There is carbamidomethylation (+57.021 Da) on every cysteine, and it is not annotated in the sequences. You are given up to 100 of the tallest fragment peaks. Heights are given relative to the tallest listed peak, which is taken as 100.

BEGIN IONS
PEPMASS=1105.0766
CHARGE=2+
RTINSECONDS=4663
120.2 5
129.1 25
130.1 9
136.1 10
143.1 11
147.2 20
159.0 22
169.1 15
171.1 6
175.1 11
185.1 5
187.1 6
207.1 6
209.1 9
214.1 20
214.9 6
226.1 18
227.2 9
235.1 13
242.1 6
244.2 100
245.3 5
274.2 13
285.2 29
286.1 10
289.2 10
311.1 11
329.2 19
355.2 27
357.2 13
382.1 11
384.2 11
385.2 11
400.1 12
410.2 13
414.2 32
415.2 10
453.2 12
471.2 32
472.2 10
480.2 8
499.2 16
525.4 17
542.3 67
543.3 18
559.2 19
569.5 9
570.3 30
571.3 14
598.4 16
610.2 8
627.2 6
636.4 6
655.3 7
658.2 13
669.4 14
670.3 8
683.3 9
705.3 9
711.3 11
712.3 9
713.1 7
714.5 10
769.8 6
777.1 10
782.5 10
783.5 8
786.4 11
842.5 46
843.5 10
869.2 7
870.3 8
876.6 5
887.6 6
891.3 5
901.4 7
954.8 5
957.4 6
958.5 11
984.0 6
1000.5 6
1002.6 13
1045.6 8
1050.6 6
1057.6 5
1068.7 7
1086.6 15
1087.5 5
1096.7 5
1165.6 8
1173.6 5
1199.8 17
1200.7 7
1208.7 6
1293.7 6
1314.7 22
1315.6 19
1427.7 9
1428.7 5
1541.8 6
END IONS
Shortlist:
- AAAAADVVILDLEDGAGDKPAAR 0.99
Modified residues: none
Mass error: +0.0 ppm
Intensity explained: 40%
Source protein: Citrate lyase (Beta subunit) (MSMEI_4596, I7G5V7)
Observed mass: 2208.139 Da
Stretches of unproven order: A5-D6, G15-A16, G17-D18, P20-A22
Peak identities: b2 (143.1), y1 (175.1), b3 (214.1), b4 (285.2), y4 (414.2), y4 iso1 (415.2), b6-H2O (453.2), b6 (471.2), b6 iso1 (472.2), y5-NH3 (525.4), y5 (542.3), y5 iso1 (543.3), b7 (570.3), b7 iso1 (571.3), b8 (669.4), y7 (714.5), b9 (782.5), y9 (842.5), y9 iso1 (843.5), y17²⁺ (870.3), y10 (957.4), y11 (1086.6), y11 iso1 (1087.5), y12 (1199.8), y12 iso1 (1200.7), y13 (1314.7), y13 iso1 (1315.6), y14 (1427.7), y14 iso1 (1428.7)

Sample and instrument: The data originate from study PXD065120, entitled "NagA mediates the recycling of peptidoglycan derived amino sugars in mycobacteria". Sample: Mycolicibacterium smegmatis. Sample conditions: material: whole cells; medium: Middlebrook 7H9; time: mid-exponential phase (OD600 0.8); genotype: nagA deletion mutant. Proteins were subjected to digestion with trypsin. The spectra were recorded on Orbitrap Fusion. Expect fragment mass errors of up to 0.5 m/z.